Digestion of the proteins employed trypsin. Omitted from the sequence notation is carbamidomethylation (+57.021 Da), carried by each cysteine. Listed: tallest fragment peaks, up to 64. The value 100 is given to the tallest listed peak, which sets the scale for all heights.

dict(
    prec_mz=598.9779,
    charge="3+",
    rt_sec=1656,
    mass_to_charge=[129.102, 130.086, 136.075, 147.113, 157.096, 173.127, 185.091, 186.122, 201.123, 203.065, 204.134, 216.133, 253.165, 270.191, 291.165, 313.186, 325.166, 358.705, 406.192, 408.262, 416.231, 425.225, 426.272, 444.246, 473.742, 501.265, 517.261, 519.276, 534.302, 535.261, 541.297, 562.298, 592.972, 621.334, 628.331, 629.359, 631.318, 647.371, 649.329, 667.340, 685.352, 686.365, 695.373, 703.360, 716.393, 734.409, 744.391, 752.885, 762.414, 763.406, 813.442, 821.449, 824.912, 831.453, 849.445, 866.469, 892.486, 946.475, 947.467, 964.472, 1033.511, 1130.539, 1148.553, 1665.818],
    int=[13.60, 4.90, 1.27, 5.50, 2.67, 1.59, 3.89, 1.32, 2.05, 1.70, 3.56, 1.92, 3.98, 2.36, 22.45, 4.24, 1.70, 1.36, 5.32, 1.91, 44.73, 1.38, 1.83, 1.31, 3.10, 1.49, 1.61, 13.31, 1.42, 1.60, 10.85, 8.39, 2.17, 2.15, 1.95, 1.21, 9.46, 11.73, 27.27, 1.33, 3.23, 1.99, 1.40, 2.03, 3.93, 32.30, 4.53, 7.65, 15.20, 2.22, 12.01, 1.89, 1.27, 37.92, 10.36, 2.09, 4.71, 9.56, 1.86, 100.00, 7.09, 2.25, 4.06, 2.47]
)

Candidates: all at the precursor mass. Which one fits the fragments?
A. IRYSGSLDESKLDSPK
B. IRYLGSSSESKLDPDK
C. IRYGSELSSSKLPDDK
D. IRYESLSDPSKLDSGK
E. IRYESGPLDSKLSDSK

Final answer: D, IRYESLSDPSKLDSGK.

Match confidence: near certain, 99%
Fragment matches:
964.472 b8
416.231 y8(2+)
831.453 y8
734.409 y7
649.329 b5
291.165 y3
762.414 b6
129.102 y1-H2O
519.276 y5
813.442 y8-H2O
647.371 y6
541.297 int PSKLD
849.445 b7
946.475 y9
631.318 b5-H2O
562.298 b4
752.885 b13(2+)
1033.511 y10
147.113 y1
406.192 y4
130.086 y1-NH3
313.186 int PSK
1148.553 b10
253.165 b2-NH3
716.393 y7-H2O
185.091 int PS
204.134 y2
473.742 y9(2+)
157.096 int PS-CO
270.191 b2
1130.539 b10-H2O
592.972 p-H2O(3+)
621.334 a5
201.123 int SL
686.365 b12-H2O(2+)
628.331 int PSKLDS
216.133 int SK
821.449 a7
426.272 int PSKL
203.065 int SD
325.166 b5(2+)
517.261 y10(2+)
173.127 int SL-CO
501.265 y5-H2O
534.302 a4
695.373 b12(2+)
425.225 b7(2+)
186.122 y2-H2O
444.246 int SKLD
824.912 b15(2+)
136.075 Imm-Y
629.359 y6-H2O